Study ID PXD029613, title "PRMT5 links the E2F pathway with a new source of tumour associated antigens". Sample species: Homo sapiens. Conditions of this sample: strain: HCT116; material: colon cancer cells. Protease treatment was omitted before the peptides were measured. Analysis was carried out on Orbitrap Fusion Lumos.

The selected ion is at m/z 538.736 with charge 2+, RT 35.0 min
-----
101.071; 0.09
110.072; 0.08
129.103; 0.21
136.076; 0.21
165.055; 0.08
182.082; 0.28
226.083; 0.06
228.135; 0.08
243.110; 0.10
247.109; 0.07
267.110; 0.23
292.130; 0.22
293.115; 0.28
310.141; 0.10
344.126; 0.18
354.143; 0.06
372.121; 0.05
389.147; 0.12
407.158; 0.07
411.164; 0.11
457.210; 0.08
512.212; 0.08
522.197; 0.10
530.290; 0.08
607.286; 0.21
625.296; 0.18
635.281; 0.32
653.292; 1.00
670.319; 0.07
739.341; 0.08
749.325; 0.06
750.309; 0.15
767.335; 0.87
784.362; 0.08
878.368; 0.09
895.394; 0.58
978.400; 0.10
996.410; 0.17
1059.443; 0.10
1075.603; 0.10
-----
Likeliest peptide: HESGELNQY (99%)
Modified residues: none | Elemental formula: C45H65N13O18 | Calculated mass: 1075.4571 Da | Explained intensity: 75% | Source protein: Eukaryotic translation initiation factor 3 subunit I (EIF3I, Q13347) | Location: 165-173 | Neutral mass: 1075.457 Da | Stretches of unproven order: H1-E2, E5-L6
Fragment annotation:
mz,ion
182.082,y1
310.141,y2
267.110,b2
354.143,b3
411.164,b4
653.292,b6
767.335,b7
895.394,b8
292.130,y2-H2O
293.115,y2-NH3
407.158,y3-NH3
522.197,b5-H2O
635.281,b6-H2O
749.325,b7-H2O
750.309,b7-NH3
878.368,b8-NH3
625.296,a6
739.341,a7
228.135,int LN
243.110,int NQ
101.071,imm. Q
110.072,imm. H
136.076,imm. Y